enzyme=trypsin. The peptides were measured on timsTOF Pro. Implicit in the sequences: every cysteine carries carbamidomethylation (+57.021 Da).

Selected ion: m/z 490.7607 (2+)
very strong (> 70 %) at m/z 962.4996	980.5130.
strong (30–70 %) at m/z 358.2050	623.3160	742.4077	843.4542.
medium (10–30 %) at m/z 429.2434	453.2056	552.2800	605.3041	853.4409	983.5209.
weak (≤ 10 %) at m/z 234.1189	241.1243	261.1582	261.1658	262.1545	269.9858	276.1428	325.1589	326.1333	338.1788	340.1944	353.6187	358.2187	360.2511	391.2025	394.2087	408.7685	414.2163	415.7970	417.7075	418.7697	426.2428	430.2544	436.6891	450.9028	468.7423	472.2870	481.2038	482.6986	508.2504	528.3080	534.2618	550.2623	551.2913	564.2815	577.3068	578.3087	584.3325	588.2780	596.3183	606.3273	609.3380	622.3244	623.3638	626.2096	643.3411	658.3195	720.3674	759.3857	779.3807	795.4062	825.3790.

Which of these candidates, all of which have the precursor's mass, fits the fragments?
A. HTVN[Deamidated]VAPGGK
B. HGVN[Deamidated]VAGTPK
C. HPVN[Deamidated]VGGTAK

(A)
The matched b and y ions number 13 for A, 3 for B and 3 for C.

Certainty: 0.99
Fragment annotation:
- precursor, 980.5130
- y9, 843.4542
- y4, 358.2050
- y8, 742.4077
- b6, 623.3160
- y5, 429.2434
- b4, 453.2056
- b6-H2O, 605.3041
- b5, 552.2800
- y4-H2O, 340.1944
- y3, 261.1582
- b5-H2O, 534.2618
- y7, 643.3411
- y6, 528.3080
- b8-H2O, 759.3857
- b9++, 417.7075
- b3, 338.1788
- b7, 720.3674